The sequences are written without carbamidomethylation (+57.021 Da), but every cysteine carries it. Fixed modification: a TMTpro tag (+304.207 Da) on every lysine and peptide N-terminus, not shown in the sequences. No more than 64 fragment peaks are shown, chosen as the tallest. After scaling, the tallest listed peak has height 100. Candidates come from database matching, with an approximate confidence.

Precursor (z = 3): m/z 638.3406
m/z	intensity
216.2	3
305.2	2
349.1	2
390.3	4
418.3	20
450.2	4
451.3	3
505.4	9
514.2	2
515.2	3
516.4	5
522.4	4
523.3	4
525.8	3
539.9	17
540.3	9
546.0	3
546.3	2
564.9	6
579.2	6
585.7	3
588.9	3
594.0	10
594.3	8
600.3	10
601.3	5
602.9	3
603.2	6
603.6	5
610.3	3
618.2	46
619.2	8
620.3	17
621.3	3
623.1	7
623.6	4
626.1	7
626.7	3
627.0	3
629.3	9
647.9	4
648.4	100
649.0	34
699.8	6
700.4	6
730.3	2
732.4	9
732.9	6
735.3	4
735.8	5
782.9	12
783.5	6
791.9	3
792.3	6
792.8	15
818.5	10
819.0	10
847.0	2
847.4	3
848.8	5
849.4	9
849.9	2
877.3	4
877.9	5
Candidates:
1. SAAEAEKPATAGSD (confidence 99%)
Mods: only the fixed ones
Formula: C68[13C]14H135N17[15N]4O30
Precursor error: -1.8 ppm
Matched intensity: 38%
Bonds covered: 5 of 13
Protein's organism: Streptomyces formicae
Ions assigned: 349.1 (y4); 450.2 (y5); 618.2 (y7); 525.8 (y8++); 648.4 (b7++); 732.4 (b9++); 782.9 (b10++); 818.5 (b11++); 600.3 (y7-H2O); 601.3 (y7-H2O isotope); 619.2 (y7 isotope)

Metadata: The origin of the sample is Streptomyces formicae. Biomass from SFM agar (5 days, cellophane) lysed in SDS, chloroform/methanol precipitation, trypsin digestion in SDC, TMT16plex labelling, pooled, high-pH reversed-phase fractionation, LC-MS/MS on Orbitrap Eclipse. Sample conditions: material: whole-cell biomass; medium: SFM agar; time: 5 days growth. Proteins were digested with trypsin. Data were collected with CID fragmentation on Orbitrap Eclipse. Low-resolution MS/MS; allow 0.5 m/z on fragment masses.